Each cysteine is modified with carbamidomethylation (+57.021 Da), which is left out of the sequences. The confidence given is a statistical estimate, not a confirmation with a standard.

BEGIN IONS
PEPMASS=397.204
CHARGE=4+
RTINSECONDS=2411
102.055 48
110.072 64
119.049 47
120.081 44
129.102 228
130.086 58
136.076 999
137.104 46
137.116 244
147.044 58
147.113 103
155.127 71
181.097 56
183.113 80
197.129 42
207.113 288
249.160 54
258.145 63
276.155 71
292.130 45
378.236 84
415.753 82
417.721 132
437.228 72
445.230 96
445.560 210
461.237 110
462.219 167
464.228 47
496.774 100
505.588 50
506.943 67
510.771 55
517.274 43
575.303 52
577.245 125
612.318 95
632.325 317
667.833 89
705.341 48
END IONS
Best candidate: AYQNYIKKN(deam)GEEK
Est. probability: 0.99
Mods: deamidation on N9
Elemental formula: C70H108N18O24
Theoretical neutral mass: 1584.7784 Da
Share of listed intensity explained: 52%
Backbone bonds with an ion: 7 of 12
From protein: Neprilysin (MME, P08473)
Location: 661-673
Taxon: Homo sapiens
Observed mass: 1584.787 Da
Stretches of unproven order: Y2-Q3, N4-K7, G10-E11
Identified fragments: 102.06 is imm(E), 129.10 is y1-H2O, 130.09 is y1-NH3, 136.08 is imm(Y), 147.11 is y1, 207.11 is a2, 258.15 is y2-H2O, 276.16 is y2, 292.13 is int. YQ, 462.22 is y4, 505.59 is y12 3+, 577.25 is y5, 612.32 is y10 2+, 667.83 is y11-NH3 2+, 705.34 is y6

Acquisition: This one is from Homo sapiens. The protease used was trypsin. Fragmentation by HCD.